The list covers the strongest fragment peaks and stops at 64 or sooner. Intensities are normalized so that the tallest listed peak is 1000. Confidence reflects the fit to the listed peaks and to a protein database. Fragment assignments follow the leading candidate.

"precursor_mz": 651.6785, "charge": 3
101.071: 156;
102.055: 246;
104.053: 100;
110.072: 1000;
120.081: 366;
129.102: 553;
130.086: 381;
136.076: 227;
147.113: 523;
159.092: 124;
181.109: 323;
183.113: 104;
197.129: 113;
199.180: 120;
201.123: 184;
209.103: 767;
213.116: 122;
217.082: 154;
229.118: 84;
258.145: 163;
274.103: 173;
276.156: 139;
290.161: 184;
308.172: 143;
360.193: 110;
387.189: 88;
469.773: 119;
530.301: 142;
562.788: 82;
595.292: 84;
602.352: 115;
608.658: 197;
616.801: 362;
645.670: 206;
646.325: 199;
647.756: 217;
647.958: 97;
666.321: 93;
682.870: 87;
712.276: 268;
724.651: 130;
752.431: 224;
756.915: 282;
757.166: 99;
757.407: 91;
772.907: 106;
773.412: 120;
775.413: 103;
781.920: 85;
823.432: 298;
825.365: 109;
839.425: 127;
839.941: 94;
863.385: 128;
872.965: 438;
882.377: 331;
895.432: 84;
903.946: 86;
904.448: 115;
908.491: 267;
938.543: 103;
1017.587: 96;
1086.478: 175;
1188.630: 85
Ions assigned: 147.11 (y1 +K), 276.16 (y2 +E), 530.30 (y8^2), 1188.63 (y9 +E), 772.91 (y13^2), 823.43 (y14^2 +T), 872.97 (y15^2 +V), 908.49 (y16^2 +A), 209.10 (b2 +HA), 308.17 (b3 +V), 666.32 (b7), 775.41 (b14^2), 129.10 (y1-H2O), 130.09 (y1-NH3), 258.15 (y2-H2O), 387.19 (y3-NH3), 290.16 (b3-H2O), 181.11 (a2), 645.67 (precursor-H2O^3), 183.11 (VT-H2O internal), 201.12 (VT internal), 229.12 (VE internal), 101.07 (imm. Q), 102.06 (imm. E), 110.07 (imm. H), 159.09 (imm. W), 773.41 (y13^2 M+1)
Likeliest peptide: HAVTGEAVELRSLWQEK
Estimated confidence: 99%
Formula: C86H137N25O27
Calculated mass: 1952.0116 Da
Matched intensity: 55%
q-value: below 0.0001
Precursor neutral mass: 1952.014 Da
Residues the ladder does not order: G5-A7, L10-W14

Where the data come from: Taxonomy: Mus musculus. Protein cleavage by trypsin. Which instrument and fragmentation? Q Exactive HF and HCD.